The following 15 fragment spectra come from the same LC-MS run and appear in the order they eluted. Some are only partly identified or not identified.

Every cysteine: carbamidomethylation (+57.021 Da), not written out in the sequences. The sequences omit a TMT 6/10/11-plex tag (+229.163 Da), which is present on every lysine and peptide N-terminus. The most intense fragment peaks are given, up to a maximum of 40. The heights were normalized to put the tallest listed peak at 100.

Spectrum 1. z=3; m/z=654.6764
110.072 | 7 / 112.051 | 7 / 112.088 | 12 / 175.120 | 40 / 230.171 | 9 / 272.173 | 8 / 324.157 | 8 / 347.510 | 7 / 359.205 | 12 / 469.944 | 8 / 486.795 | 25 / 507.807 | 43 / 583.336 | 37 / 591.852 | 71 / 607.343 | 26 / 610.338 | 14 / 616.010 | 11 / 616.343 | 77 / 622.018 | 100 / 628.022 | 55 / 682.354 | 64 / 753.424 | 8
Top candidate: RAQTTARVS[+79.9663]PPESPR
Conf.: fairly confident
Identified fragments: 112.088 = immonium R-NH3 | 175.120 = y_1 | 230.171 = intact tag | 272.173 = y_2 | 324.157 = int(PPE) | 359.205 = y_3 | 507.807 = b_7++ | 591.852 = b_9-H3PO4++ | 622.018 = p-H3PO4+++ | 682.354 = y_6 | 753.424 = b_12-H3PO4++

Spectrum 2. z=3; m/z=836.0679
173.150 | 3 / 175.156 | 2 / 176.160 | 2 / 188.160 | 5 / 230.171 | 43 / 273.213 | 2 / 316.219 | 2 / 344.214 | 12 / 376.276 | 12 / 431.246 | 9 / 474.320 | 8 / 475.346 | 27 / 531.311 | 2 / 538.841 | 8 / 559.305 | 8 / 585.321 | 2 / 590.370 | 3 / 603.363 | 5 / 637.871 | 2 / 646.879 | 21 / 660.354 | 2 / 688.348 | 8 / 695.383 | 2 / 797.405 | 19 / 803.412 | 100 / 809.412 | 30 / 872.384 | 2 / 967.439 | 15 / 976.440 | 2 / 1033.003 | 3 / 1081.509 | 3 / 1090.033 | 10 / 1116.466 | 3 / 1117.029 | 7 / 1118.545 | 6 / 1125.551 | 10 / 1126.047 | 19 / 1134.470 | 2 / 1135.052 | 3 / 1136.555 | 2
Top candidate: NSQEDSEDS[+79.9663]EEKDVK
Conf.: leaning
Not ruled out: NSQEDS[+79.9663]EDSEEKDVK, doubtful
These differ only in where the modification sits.
Identified fragments for the first candidate: 230.171 = intact tag | 316.219 = a_1 | 344.214 = b_1 | 376.276 = y_1 | 431.246 = b_2 | 474.320 = y_4++ | 475.346 = y_2 | 531.311 = a_3 | 538.841 = y_5++ | 559.305 = b_3 | 590.370 = y_3 | 603.363 = y_6++ | 637.871 = y_7-H3PO4++ | 660.354 = a_4 | 688.348 = b_4 | 695.383 = y_8-H3PO4++ | 803.412 = p-H3PO4+++ | 967.439 = b_13-H3PO4++ | 1033.003 = y_14-H3PO4++ | 1116.466 = b_8-H2O | 1134.470 = b_8

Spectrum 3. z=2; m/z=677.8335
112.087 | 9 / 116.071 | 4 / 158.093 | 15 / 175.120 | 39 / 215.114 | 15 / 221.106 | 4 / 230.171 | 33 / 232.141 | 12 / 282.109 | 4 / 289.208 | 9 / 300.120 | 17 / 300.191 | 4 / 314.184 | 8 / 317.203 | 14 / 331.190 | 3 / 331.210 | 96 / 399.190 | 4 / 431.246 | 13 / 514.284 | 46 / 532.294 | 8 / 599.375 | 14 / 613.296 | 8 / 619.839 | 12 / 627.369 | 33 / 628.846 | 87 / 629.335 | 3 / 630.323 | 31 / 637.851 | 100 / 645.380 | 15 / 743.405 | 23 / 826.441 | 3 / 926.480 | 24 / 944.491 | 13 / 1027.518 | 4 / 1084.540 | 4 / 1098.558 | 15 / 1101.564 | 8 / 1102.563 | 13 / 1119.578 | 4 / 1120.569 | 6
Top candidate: SNT[+79.9663]LPSDVGR
Conf.: fairly confident
Not ruled out: SNTLPS[+79.9663]DVGR, doubtful
These differ only in where the modification sits.
Identified fragments for the first candidate: 112.087 = immonium R-NH3 | 158.093 = y_1-NH3 | 175.120 = y_1 | 215.114 = y_2-NH3 | 230.171 = intact tag | 232.141 = y_2 | 282.109 = int(PSD-H2O) | 289.208 = a_1 | 300.120 = int(PSD) | 314.184 = y_3-NH3 | 317.203 = b_1 | 331.210 = y_3 | 399.190 = int(PSDV) | 431.246 = b_2 | 514.284 = b_3-H3PO4 | 613.296 = y_6-NH3 | 627.369 = b_4-H3PO4 | 628.846 = p-H3PO4++ | 630.323 = y_6 | 743.405 = y_7 | 826.441 = y_8-H3PO4 | 926.480 = b_7-H3PO4

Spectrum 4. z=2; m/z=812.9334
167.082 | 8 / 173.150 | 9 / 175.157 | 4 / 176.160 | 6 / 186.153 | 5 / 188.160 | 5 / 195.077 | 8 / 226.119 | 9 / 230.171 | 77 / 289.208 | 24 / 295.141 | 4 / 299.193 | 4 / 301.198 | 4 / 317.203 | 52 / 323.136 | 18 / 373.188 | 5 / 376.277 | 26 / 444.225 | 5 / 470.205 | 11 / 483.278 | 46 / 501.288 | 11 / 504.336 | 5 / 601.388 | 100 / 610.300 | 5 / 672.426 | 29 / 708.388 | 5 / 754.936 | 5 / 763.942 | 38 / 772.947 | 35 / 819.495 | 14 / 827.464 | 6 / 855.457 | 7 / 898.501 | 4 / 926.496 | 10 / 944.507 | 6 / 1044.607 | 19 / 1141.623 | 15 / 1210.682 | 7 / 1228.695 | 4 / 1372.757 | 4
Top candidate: SPS[+79.9663]PQFAPQK
Conf.: fairly confident
Identified fragments: 226.119 = int(PQ) | 230.171 = intact tag | 289.208 = a_1 | 317.203 = b_1 | 373.188 = int(PQF) | 376.277 = y_1 | 444.225 = int(PQFA) | 483.278 = b_3-H3PO4 | 504.336 = y_2 | 601.388 = y_3 | 672.426 = y_4 | 708.388 = b_5-H3PO4 | 763.942 = p-H3PO4++ | 819.495 = y_5 | 855.457 = b_6-H3PO4 | 926.496 = b_7-H3PO4 | 1044.607 = y_7 | 1210.682 = y_9-H3PO4

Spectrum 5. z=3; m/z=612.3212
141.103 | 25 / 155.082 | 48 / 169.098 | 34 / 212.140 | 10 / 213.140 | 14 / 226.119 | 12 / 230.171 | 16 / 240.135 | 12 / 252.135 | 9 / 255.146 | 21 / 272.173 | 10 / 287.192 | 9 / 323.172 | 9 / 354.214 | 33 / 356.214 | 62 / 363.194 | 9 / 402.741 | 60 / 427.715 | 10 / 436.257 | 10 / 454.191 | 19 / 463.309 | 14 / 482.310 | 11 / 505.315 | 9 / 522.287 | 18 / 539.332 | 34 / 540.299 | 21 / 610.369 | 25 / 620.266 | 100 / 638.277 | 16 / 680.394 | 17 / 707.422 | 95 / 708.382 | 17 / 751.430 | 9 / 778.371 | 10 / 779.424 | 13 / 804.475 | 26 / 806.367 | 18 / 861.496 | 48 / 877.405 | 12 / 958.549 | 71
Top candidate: GS[+79.9663]PSPAAPGPPAGPLPR
Conf.: confident
Identified fragments: 141.103 = int(PA-CO) | 155.082 = int(PG) | 169.098 = int(PA) | 226.119 = int(APG) | 230.171 = intact tag | 240.135 = int(PAA) | 252.135 = int(PGP) | 255.146 = y_2-NH3 | 272.173 = y_2 | 287.192 = b_1 | 323.172 = int(APGP) | 354.214 = y_7++ | 356.214 = b_2-H3PO4 | 402.741 = y_8++ | 436.257 = int(PAGPL) | 454.191 = b_2 | 482.310 = y_4 | 539.332 = y_5 | 540.299 = b_4-H3PO4 | 610.369 = y_6 | 620.266 = b_4-H2O | 638.277 = b_4 | 707.422 = y_7 | 778.371 = a_6 | 779.424 = b_7-H3PO4 | 804.475 = y_8 | 806.367 = b_6 | 861.496 = y_9 | 877.405 = b_7 | 958.549 = y_10

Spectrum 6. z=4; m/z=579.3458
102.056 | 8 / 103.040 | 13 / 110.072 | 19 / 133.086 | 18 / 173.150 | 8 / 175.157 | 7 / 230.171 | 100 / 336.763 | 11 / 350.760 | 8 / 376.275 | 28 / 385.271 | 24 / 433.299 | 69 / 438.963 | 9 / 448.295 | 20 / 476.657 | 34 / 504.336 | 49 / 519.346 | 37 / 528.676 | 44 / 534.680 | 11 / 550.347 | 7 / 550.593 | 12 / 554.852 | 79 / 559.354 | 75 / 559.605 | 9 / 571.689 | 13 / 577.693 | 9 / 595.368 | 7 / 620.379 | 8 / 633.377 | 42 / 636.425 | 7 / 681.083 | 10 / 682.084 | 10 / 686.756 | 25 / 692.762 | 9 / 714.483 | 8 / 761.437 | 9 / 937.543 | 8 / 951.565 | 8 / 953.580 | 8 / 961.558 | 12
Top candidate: LKS[+79.9663]KESLQEAGK
Conf.: fairly confident
Identified fragments: 102.056 = immonium E | 230.171 = intact tag | 350.760 = b_2++ | 376.275 = y_1 | 385.271 = b_3-H3PO4++ | 433.299 = y_2 | 504.336 = y_3 | 554.852 = p-H3PO4++++ | 633.377 = y_4 | 761.437 = y_5 | 961.558 = y_7

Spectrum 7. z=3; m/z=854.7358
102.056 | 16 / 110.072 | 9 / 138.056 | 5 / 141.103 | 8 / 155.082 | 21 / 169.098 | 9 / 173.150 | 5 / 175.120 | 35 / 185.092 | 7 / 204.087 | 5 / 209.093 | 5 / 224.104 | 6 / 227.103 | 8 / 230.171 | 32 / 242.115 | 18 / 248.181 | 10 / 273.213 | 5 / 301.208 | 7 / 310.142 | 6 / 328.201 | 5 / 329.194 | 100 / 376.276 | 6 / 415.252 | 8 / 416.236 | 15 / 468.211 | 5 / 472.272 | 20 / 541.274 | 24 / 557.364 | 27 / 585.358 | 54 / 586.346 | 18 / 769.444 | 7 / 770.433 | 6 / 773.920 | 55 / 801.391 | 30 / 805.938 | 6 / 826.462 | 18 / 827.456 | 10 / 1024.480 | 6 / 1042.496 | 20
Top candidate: ANGLPSGPETAS[+79.9663]EPGSPYPDGPR
Conf.: tentative
Not ruled out: ANGLPSGPET[+79.9663]ASEPGSPYPDGPR, doubtful; ANGLPSGPETASEPGS[+79.9663]PYPDGPR, doubtful
These differ only in where the modification sits.
Identified fragments for the first candidate: 102.056 = immonium E | 155.082 = int(GP) | 175.120 = y_1 | 185.092 = int(PS) | 209.093 = int(PE-H2O) | 224.104 = int(PSG-H2O) | 227.103 = int(PE) | 230.171 = intact tag | 242.115 = int(PSG) | 273.213 = a_1 | 301.208 = b_1 | 329.194 = y_3 | 415.252 = b_2 | 468.211 = int(PSGPE) | 472.272 = b_3 | 541.274 = y_5 | 557.364 = a_4 | 585.358 = b_4 | 769.444 = b_6 | 801.391 = y_7 | 826.462 = b_7 | 1024.480 = y_10-H2O | 1042.496 = y_10

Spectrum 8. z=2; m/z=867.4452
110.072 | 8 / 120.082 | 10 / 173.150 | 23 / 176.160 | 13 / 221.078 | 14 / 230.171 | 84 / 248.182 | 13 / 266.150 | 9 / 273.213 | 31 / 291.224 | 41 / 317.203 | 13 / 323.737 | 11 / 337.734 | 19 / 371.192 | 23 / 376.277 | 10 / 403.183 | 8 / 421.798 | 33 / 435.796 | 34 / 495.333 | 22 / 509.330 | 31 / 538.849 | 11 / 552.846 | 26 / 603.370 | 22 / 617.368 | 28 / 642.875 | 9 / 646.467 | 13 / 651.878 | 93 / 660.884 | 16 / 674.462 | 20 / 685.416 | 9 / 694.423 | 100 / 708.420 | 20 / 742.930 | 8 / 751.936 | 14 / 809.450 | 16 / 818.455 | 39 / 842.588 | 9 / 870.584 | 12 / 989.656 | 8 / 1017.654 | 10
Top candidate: SKPVFSES[+79.9663]LSD
Conf.: confident
Identified fragments: 120.082 = immonium F | 221.078 = y_2 | 230.171 = intact tag | 317.203 = b_1 | 403.183 = y_4-H3PO4 | 509.330 = b_5++ | 552.846 = b_6++ | 617.368 = b_7++ | 646.467 = a_2 | 651.878 = b_8-H3PO4++ | 674.462 = b_2 | 708.420 = b_9-H3PO4++ | 751.936 = b_10-H3PO4++ | 818.455 = p-H3PO4++ | 842.588 = a_4 | 870.584 = b_4 | 989.656 = a_5 | 1017.654 = b_5

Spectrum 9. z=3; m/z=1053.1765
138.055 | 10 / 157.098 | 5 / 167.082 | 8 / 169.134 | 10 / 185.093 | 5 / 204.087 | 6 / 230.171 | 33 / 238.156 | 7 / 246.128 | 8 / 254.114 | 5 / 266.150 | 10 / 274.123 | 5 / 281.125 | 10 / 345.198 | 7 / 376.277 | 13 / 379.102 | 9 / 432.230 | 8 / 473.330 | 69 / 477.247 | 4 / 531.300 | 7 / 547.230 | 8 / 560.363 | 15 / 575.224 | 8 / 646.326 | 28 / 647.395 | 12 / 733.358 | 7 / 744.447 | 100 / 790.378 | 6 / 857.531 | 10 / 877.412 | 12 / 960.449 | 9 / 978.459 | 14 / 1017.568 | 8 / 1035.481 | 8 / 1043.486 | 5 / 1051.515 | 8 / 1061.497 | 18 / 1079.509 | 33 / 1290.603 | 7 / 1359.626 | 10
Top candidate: DSVDSGSTTPNS[+79.9663]PVSESALCIPSSPK
Conf.: leaning
Not ruled out: DSVDSGSTTPNSPVSES[+79.9663]ALCIPSSPK, doubtful; DSVDSGSTTPNSPVS[+79.9663]ESALCIPSSPK, doubtful
These differ only in where the modification sits.
Identified fragments for the first candidate: 157.098 = int(PS-CO) | 167.082 = int(PS-H2O) | 185.093 = int(PS) | 230.171 = intact tag | 246.128 = int(LC-CO) | 274.123 = int(LC) | 345.198 = b_1 | 376.277 = y_1 | 379.102 = int(PNS[+79.9663]) | 432.230 = b_2 | 473.330 = y_2 | 531.300 = b_3 | 560.363 = y_3 | 575.224 = int(PNS[+79.9663]PV) | 646.326 = b_4 | 647.395 = y_4 | 733.358 = b_5 | 744.447 = y_5 | 790.378 = b_6 | 857.531 = y_6 | 877.412 = b_7 | 960.449 = b_8-H2O | 978.459 = b_8 | 1017.568 = y_7 | 1051.515 = a_9 | 1061.497 = b_9-H2O | 1079.509 = b_9 | 1290.603 = b_11 | 1359.626 = b_12-H3PO4

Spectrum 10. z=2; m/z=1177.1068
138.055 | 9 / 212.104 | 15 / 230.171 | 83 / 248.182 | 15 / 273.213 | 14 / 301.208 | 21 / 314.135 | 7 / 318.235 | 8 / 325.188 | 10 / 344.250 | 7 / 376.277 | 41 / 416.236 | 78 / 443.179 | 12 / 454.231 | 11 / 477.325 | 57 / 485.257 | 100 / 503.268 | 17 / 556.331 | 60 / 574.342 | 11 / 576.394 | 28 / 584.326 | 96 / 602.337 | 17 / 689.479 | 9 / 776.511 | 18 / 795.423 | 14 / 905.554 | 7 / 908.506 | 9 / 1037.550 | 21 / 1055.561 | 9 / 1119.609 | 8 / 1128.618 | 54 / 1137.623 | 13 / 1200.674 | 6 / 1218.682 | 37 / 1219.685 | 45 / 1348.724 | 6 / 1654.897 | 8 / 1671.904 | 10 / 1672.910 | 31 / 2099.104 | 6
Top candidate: ADS[+79.9663]VPNLEPSEESLVTK
Conf.: confident
Identified fragments: 212.104 = int(PN) | 230.171 = intact tag | 273.213 = a_1 | 301.208 = b_1 | 314.135 = int(EPS) | 325.188 = int(PNL) | 376.277 = y_1 | 416.236 = b_2 | 443.179 = int(EPSE) | 454.231 = int(PNLE) | 477.325 = y_2 | 485.257 = b_3-H3PO4 | 576.394 = y_3 | 584.326 = b_4-H3PO4 | 689.479 = y_4 | 776.511 = y_5 | 795.423 = b_6-H3PO4 | 905.554 = y_6 | 908.506 = b_7-H3PO4 | 1037.550 = b_8-H3PO4 | 1200.674 = y_9-H2O | 1218.682 = y_9 | 1219.685 = y_9 M+1 | 1671.904 = y_13

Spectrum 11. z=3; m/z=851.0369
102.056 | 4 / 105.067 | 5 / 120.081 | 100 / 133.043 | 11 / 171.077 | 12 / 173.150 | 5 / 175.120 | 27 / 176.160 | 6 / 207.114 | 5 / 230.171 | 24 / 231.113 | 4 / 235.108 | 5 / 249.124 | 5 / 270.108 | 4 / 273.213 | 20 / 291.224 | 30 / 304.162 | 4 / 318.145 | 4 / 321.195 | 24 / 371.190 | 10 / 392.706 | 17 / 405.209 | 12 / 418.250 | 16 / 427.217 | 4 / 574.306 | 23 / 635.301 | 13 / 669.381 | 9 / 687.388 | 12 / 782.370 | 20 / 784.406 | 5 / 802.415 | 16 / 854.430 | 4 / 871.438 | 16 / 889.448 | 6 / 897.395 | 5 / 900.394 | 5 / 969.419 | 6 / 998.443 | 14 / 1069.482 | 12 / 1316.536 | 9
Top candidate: STSS[+79.9663]IDSFTSCATDFTETER
Conf.: tentative
Not ruled out: STS[+79.9663]SIDSFTSCATDFTETER, tentative
These differ only in where the modification sits.
Identified fragments for the first candidate: 102.056 = immonium E | 120.081 = immonium F | 133.043 = immonium C(cam) | 175.120 = y_1 | 207.114 = int(SF-CO) | 230.171 = intact tag | 231.113 = int(FT-H2O) | 235.108 = int(SF) | 249.124 = int(FT) | 304.162 = y_2 | 405.209 = y_3 | 418.250 = b_2 | 574.306 = b_4-H3PO4 | 635.301 = y_5 | 687.388 = b_5-H3PO4 | 782.370 = y_6 | 802.415 = b_6-H3PO4 | 889.448 = b_7-H3PO4 | 897.395 = y_7 | 900.394 = b_6 | 969.419 = b_7-H2O | 998.443 = y_8 | 1069.482 = y_9 | 1316.536 = y_11

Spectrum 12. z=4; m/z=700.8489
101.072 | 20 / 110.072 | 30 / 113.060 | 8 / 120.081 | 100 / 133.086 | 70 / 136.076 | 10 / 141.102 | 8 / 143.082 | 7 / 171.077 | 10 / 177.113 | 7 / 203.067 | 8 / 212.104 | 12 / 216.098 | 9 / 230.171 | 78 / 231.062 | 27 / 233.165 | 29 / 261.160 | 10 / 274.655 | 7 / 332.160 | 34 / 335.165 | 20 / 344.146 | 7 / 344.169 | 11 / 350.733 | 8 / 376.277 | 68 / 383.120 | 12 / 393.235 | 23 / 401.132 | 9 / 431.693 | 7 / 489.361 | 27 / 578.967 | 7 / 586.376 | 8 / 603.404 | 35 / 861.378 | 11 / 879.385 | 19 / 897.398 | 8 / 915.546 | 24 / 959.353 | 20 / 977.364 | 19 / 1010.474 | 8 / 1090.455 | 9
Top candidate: YSS[+79.9663]CSTIFLDDSTVSQPNLK
Conf.: tentative
Not ruled out: YS[+79.9663]SCSTIFLDDSTVSQPNLK, doubtful; YSSCS[+79.9663]TIFLDDSTVSQPNLK, doubtful
These differ only in where the modification sits.
Identified fragments for the first candidate: 101.072 = immonium Q | 120.081 = immonium F | 136.076 = immonium Y | 203.067 = int(DS) | 212.104 = int(PN) | 216.098 = int(SQ) | 230.171 = intact tag | 231.062 = int(DD) | 233.165 = int(IF-CO) | 261.160 = int(IF) | 344.146 = int(LDD) | 350.733 = y_4++ | 376.277 = y_1 | 393.235 = b_1 | 489.361 = y_2 | 586.376 = y_3-NH3 | 603.404 = y_3 | 897.398 = b_6-H3PO4 | 915.546 = y_6 | 977.364 = b_6-H2O | 1090.455 = b_7-H2O

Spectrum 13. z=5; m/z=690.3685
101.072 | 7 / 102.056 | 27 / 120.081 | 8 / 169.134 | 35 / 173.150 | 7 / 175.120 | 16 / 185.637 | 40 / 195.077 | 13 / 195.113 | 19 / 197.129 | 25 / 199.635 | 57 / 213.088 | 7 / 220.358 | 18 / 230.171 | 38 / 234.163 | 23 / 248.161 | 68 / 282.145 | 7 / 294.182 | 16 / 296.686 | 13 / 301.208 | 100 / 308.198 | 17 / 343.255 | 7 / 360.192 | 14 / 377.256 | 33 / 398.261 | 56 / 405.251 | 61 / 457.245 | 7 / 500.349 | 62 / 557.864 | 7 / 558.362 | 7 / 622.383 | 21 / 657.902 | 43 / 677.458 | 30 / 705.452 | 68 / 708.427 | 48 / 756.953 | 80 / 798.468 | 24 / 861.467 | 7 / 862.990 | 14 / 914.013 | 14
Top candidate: APPPLPPVYSM[+15.9949]ETET[+79.9663]PTAEDIQLLKR
Conf.: fairly confident
Identified fragments: 101.072 = immonium Q | 102.056 = immonium E | 169.134 = int(PV-CO) | 175.120 = y_1 | 195.113 = int(PP) | 197.129 = int(PV) | 230.171 = intact tag | 294.182 = int(PPV) | 301.208 = b_1 | 308.198 = int(PPL) | 360.192 = int(PVY) | 398.261 = b_2 | 405.251 = int(PPPL) | 457.245 = int(PPVY) | 500.349 = y_6++ | 557.864 = y_7++ | 558.362 = y_7++ M+1 | 622.383 = y_8++ | 657.902 = y_9++ | 677.458 = a_5 | 705.452 = b_5 | 708.427 = y_10++ | 756.953 = y_11++ | 798.468 = y_12-H3PO4++ | 862.990 = y_13-H3PO4++

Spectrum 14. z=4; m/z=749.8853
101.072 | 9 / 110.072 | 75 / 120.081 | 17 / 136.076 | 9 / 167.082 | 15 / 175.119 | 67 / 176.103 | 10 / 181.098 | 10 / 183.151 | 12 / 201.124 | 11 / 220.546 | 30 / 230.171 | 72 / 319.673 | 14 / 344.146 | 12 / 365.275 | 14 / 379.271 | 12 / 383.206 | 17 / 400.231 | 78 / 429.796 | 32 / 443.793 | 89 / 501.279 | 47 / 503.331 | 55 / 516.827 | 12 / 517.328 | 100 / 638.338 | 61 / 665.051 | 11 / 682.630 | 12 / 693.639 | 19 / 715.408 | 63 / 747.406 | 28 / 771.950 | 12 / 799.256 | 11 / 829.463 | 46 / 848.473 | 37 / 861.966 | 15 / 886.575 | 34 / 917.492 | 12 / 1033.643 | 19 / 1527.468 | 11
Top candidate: KGLEFPM[+15.9949]TDLDM[+15.9949]LS[+79.9663]PIHTPQR
Conf.: confident
Identified fragments: 101.072 = immonium Q | 110.072 = immonium H | 120.081 = immonium F | 175.119 = y_1 | 230.171 = intact tag | 319.673 = y_5++ | 344.146 = int(DLD) | 379.271 = b_3++ | 383.206 = y_3-NH3 | 400.231 = y_3 | 443.793 = b_4++ | 501.279 = y_4 | 517.328 = b_5++ | 638.338 = y_5 | 747.406 = b_9++ | 848.473 = y_7 | 886.575 = b_4 | 917.492 = y_8-H3PO4 | 1033.643 = b_5

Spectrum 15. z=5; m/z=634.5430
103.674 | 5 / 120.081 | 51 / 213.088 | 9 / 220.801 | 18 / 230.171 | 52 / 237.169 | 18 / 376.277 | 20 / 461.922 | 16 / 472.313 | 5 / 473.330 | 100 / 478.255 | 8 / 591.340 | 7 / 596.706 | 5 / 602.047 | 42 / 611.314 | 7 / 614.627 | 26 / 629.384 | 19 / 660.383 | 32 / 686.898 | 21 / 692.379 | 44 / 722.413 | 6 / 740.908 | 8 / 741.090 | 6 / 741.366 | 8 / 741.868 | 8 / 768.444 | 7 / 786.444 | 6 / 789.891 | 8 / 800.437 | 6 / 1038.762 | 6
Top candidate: TM[+15.9949]IIS[+79.9663]PERLDPFADGGKTPDPK
Conf.: fairly confident
Identified fragments: 120.081 = immonium F | 213.088 = int(DP) | 230.171 = intact tag | 237.169 = y_2++ | 376.277 = y_1 | 472.313 = int(GGK) | 473.330 = y_2 | 478.255 = b_2 | 591.340 = b_3 | 611.314 = int(PERLD) | 629.384 = y_8++ | 686.898 = y_9++ | 692.379 = b_10-H3PO4++ | 722.413 = y_10++ | 740.908 = b_11-H3PO4++ | 741.366 = b_10++ | 741.868 = b_10++ M+1 | 768.444 = y_5-H2O | 789.891 = b_11++

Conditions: Material from Mus musculus was analysed. Sample conditions: method: TMT labelled, phosphopeptide enrichment, LC-MS/MS. Proteins were subjected to digestion with trypsin. Frag. method: HCD.